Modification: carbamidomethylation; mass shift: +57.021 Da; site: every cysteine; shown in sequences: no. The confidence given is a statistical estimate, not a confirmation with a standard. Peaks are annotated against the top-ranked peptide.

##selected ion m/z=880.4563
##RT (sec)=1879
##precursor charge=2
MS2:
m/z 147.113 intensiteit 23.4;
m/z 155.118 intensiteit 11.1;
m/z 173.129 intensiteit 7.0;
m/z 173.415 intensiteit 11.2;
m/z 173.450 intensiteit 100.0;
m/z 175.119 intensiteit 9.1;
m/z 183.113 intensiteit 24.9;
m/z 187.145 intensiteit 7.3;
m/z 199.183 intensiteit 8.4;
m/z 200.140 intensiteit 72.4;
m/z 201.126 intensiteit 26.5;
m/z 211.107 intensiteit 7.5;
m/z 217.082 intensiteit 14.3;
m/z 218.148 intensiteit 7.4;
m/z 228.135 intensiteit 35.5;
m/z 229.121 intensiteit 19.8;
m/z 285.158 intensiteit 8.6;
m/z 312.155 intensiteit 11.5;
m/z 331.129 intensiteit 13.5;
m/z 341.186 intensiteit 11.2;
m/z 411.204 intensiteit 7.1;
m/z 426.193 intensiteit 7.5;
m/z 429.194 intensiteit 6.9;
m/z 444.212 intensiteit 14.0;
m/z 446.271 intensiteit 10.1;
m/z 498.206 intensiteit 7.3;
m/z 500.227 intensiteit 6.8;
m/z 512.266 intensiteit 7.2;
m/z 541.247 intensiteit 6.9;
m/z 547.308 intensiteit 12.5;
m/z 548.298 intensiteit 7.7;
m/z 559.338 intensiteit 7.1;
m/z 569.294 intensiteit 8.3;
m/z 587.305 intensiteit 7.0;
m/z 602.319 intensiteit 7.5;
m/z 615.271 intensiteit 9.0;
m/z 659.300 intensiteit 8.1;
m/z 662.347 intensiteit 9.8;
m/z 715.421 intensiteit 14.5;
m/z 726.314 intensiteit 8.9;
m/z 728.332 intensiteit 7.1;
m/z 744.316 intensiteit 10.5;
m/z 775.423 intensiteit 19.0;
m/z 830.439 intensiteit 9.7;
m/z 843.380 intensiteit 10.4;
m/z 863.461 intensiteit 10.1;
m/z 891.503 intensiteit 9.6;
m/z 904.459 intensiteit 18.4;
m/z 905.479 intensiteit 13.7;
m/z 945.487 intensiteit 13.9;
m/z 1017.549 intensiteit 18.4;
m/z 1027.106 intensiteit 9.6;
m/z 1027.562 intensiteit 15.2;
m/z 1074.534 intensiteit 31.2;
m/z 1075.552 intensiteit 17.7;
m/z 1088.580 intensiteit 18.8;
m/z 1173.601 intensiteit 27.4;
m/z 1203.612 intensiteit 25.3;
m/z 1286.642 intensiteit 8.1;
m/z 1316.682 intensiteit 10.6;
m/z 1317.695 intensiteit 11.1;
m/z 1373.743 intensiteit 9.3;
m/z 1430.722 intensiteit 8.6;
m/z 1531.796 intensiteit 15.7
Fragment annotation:
y1 +K: 147.113
y5: 547.308
y6 +D: 662.347
y7 +L: 775.423
y8 +E: 904.459
y9 +L: 1017.549
y10 +A: 1088.580
y11 +D: 1203.612
y11^2: 602.319
y12 +L: 1316.682
y13 +N: 1430.722
b2 +IS: 201.126
b4 +EN: 444.212
b2-18: 183.113
b3-18: 312.155
b4-18: 426.193
a2: 173.129
y12 iso1: 1317.695
Interpretation: ISENLDALELDSDVVK, secure, 99%
Mods: none
Formula: C75H126N18O30
Error: +5.3 ppm
Matched intensity: 29%
Protein's organism: Fusobacterium nucleatum
Precursor neutral mass: 1758.898 Da

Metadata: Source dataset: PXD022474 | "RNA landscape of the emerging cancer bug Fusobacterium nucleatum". organism=Fusobacterium nucleatum subsp. nucleatum ATCC 23726. Sample details: strain: ATCC 23726. Protease used: trypsin. The fragmentation method was HCD, and the measurements were made on Orbitrap Fusion.